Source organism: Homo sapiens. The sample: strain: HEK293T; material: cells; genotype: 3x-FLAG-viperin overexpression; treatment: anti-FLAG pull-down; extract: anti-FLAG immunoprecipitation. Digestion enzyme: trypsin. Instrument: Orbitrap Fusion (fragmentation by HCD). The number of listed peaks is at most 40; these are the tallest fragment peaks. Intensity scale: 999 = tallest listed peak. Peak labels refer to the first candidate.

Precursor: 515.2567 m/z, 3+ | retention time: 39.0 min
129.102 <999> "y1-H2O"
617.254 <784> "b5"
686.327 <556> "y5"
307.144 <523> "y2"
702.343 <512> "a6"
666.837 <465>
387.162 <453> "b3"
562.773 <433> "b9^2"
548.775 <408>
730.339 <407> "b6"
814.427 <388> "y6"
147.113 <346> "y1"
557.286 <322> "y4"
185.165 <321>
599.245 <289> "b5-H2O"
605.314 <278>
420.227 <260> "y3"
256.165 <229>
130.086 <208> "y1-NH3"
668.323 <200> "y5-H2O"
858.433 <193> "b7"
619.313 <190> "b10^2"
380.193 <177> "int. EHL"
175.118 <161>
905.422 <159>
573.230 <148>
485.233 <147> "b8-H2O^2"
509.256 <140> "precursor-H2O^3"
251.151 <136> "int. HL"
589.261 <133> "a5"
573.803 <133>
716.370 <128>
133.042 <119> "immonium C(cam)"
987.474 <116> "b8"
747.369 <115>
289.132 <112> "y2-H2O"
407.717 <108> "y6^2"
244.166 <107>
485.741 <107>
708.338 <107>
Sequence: RDDETIKEHLC[Carbamidomethyl]K
Chance of being right: 99%
Runners-up: -
Mods: carbamidomethylation on C11 | Formula: C63H106N20O23S | Precursor error: +1.4 ppm | Explained intensity: 74% | Backbone bonds with an ion: 8 of 11 | Source protein: Lipid droplet-associated hydrolase (LDAH, Q9H6V9) | Location: 251-262 | Taxon: Homo sapiens | Precursor neutral mass: 1542.748 Da | Order not shown by the fragments: R1-D3, E4-T5